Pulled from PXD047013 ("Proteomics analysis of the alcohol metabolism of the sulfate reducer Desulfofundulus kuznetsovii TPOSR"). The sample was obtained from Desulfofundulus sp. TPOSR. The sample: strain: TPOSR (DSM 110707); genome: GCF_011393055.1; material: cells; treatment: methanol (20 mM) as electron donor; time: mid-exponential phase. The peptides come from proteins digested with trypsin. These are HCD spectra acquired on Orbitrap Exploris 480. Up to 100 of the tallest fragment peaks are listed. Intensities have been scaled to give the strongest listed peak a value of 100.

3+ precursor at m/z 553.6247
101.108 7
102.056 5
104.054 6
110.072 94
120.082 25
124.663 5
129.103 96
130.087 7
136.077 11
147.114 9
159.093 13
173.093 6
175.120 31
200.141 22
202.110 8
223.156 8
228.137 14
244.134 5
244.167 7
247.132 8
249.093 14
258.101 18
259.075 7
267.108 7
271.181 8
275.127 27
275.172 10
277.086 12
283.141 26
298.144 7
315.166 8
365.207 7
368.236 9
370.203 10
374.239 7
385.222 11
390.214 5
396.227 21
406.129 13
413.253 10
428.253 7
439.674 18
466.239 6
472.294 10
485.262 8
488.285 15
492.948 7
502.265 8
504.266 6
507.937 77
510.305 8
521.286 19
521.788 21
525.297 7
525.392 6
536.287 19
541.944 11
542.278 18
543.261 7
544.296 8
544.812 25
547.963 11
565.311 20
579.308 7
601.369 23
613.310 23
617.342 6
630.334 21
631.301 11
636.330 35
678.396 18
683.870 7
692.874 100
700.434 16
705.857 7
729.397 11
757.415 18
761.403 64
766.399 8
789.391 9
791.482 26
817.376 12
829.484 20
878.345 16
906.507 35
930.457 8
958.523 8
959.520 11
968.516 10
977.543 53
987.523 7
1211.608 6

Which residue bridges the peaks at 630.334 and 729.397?
With a residue mass of 99.068, valine (V) matches the gap of 99.063.

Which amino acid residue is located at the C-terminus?
Residue: arginine (R).

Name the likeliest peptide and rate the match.
HHLNEWIVPSRDR (firm, 99%)

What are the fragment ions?
692.87 y11²⁺, 110.07 H immonium, 507.94 y12³⁺, 761.40 y12²⁺, 636.33 y10²⁺, 175.12 y1, 275.13 b2, 613.31 y5-NH3, 630.33 y5, 159.09 W immonium, 817.38 b6, 631.30 b5, 729.40 y6, 370.20 b3-H2O, 247.13 a2, 930.46 b7, 543.26 int. LNEW, 365.21 y6²⁺, 683.87 y11-H2O²⁺, 579.31 y9²⁺, 102.06 E immonium